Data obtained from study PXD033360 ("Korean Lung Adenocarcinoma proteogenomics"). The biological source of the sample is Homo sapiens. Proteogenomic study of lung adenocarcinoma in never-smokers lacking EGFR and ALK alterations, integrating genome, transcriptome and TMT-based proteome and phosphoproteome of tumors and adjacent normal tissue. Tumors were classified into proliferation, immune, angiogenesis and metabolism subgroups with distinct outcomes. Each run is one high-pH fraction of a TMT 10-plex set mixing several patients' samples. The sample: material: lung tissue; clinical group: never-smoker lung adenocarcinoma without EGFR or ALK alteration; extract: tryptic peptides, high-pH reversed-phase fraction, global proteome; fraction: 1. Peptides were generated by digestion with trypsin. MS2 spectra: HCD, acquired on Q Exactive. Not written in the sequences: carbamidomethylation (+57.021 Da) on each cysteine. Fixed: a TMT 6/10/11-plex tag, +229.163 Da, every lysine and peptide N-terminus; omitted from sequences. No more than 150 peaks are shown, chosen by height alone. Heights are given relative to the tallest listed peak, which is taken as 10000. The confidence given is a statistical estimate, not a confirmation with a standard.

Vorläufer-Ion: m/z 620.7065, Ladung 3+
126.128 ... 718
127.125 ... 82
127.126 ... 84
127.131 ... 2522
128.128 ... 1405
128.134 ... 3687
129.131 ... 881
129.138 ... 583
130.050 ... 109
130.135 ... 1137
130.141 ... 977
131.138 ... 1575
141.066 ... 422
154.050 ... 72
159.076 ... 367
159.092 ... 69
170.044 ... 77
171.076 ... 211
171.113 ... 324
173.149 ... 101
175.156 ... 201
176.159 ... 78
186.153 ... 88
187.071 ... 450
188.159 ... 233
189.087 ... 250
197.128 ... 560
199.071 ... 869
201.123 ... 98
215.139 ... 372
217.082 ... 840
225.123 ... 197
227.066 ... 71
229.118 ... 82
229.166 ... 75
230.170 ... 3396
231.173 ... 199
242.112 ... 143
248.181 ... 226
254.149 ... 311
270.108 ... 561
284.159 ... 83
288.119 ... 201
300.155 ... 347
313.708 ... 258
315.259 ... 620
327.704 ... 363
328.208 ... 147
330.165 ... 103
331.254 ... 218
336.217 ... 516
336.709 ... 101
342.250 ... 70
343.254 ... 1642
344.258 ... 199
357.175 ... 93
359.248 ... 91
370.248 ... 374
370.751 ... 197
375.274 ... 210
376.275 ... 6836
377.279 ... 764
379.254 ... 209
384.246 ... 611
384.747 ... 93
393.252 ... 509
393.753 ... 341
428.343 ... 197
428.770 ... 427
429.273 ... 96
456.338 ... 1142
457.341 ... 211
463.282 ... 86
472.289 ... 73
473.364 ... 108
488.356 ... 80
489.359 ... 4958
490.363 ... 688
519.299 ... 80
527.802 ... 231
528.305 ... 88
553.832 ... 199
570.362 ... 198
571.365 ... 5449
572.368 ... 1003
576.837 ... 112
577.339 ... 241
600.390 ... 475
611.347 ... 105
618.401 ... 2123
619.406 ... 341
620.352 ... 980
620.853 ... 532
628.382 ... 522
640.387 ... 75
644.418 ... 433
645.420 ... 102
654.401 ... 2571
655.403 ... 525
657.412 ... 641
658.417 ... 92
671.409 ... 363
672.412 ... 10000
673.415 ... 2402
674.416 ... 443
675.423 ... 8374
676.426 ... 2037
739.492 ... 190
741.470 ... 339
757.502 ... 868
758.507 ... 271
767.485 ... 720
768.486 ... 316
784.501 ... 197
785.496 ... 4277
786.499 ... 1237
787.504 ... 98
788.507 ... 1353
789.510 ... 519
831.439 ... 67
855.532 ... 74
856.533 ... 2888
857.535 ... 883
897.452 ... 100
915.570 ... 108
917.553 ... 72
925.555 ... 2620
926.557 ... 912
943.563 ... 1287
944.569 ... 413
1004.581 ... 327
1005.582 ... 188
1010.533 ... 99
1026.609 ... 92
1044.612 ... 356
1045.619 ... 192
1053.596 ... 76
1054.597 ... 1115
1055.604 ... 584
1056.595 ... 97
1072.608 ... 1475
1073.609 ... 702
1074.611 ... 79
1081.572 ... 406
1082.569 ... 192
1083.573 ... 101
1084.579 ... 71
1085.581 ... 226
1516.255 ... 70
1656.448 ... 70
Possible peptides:
* LIDTIASEIGELK: 99%
Modified residues: only the fixed ones
Theoretical neutral mass: 1859.1021 Da
Mass error: -2.4 ppm
Cleavages seen: 12 of 12
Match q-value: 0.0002
Taxon: Homo sapiens
Observed mass: 1859.098 Da
Stretches of unproven order: none
What each peak is:
| m/z | ion |
|---|---|
| 126.128 | reporter |
| 127.125 | reporter |
| 127.126 | reporter |
| 127.131 | reporter |
| 128.128 | reporter |
| 128.134 | reporter |
| 129.131 | reporter |
| 129.138 | reporter |
| 130.135 | reporter |
| 130.141 | reporter |
| 131.138 | reporter |
| 141.066 | internal AS-H2O |
| 159.076 | internal AS |
| 171.113 | internal IG |
| 187.071 | internal GE |
| 189.087 | internal DT-CO |
| 197.128 | internal TI-H2O |
| 199.071 | internal DT-H2O |
| 201.123 | internal ID-CO |
| 215.139 | internal TI |
| 217.082 | internal DT |
| 229.118 | internal ID |
| 230.170 | intact tag |
| 231.173 | intact tag+i |
| 270.108 | internal ASE-H2O |
| 288.119 | internal ASE |
| 300.155 | internal EIG |
| 315.259 | a1 |
| 330.165 | internal IDT |
| 343.254 | b1 |
| 344.258 | b1+i |
| 359.248 | y1-NH3 |
| 376.275 | y1 |
| 377.279 | y1+i |
| 428.343 | a2 |
| 456.338 | b2 |
| 457.341 | b2+i |
| 489.359 | y2 |
| 490.363 | y2+i |
| 571.365 | b3 |
| 572.368 | b3+i |
| 600.390 | y3-H2O |
| 618.401 | y3 |
| 619.406 | y3+i |
| 644.418 | a4 |
| 645.420 | a4+i |
| 654.401 | b4-H2O |
| 655.403 | b4-H2O+i |
| 657.412 | y4-H2O |
| 658.417 | y4-H2O+i |
| 672.412 | b4 |
| 673.415 | b4+i |
| 674.416 | b4+2i |
| 675.423 | y4 |
| 676.426 | y4+i |
| 757.502 | a5 |
| 758.507 | a5+i |
| 767.485 | b5-H2O |
| 768.486 | b5-H2O+i |
| 785.496 | b5 |
| 786.499 | b5+i |
| 787.504 | b5+2i |
| 788.507 | y5 |
| 789.510 | y5+i |
| 856.533 | b6 |
| 857.535 | b6+i |
| 915.570 | a7 |
| 917.553 | y6 |
| 925.555 | b7-H2O |
| 926.557 | b7-H2O+i |
| 943.563 | b7 |
| 944.569 | b7+i |
| 1004.581 | y7 |
| 1005.582 | y7+i |
| 1044.612 | a8 |
| 1045.619 | a8+i |
| 1054.597 | b8-H2O |
| 1055.604 | b8-H2O+i |
| 1072.608 | b8 |
| 1073.609 | b8+i |
| 1074.611 | b8+2i |